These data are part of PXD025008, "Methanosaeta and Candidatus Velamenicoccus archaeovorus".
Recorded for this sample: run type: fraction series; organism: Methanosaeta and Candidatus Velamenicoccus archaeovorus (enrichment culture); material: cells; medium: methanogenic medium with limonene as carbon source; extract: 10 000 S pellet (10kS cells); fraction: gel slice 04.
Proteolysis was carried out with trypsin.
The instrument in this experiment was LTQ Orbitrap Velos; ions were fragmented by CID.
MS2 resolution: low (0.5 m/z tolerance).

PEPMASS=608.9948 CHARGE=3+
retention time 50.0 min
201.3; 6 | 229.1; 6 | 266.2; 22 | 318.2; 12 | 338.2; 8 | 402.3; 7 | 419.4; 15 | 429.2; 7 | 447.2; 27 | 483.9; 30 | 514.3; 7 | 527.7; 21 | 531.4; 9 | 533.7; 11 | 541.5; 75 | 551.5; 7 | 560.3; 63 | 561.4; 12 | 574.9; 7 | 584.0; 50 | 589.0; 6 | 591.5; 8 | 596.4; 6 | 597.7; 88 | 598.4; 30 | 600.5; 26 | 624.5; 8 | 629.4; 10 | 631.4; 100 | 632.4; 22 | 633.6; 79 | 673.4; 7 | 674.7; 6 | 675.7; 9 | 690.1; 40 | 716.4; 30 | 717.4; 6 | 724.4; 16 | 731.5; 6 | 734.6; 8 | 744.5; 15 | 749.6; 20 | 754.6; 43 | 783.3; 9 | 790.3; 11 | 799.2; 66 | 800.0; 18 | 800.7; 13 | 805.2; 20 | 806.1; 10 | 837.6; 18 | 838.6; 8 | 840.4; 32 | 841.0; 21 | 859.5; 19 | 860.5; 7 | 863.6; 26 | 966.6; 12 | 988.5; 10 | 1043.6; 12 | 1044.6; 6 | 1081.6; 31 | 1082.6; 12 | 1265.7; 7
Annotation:
- y(3), 318.2
- y(4), 447.2
- y(5), 560.3
- y(6), 631.4
- y(7), 744.5
- y(8), 859.5
- y(9), 988.5
- y(10)^2, 551.5
- y(13)^2, 734.6
- y(14)^2, 799.2
- y(15)^2, 863.6
- b(2), 229.1
- b(4), 514.3
- b(6), 724.4
- b(7), 837.6
- b(7)^2, 419.4
- b(8), 966.6
- b(8)^2, 483.9
- b(9), 1081.6
- b(9)^2, 541.5
- b(10)^2, 597.7
- b(11), 1265.7
- b(11)^2, 633.6
- b(12)^2, 690.1
- b(13)^2, 754.6
- b(14)^2, 783.3
- b(15)^2, 840.4
- y(4)-18, 429.2
- b(10)-18^2, 589.0
- b(11)-18^2, 624.5
- a(2), 201.3
- y(5) isotope, 561.4
- y(6) isotope, 632.4
- b(7) isotope, 838.6
- y(8) isotope, 860.5
- b(9) isotope, 1082.6
Best hit: VEERPIIEDIAIEGNK - 99%
Modified residues: none
Calculated monoisotopic mass: 1823.9629 Da
Mass error: -0.2 ppm
Share of listed intensity explained: 70%
Bond coverage: 14 of 15
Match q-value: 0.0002
Observed mass: 1823.963 Da
Stretches of unproven order: P5-I6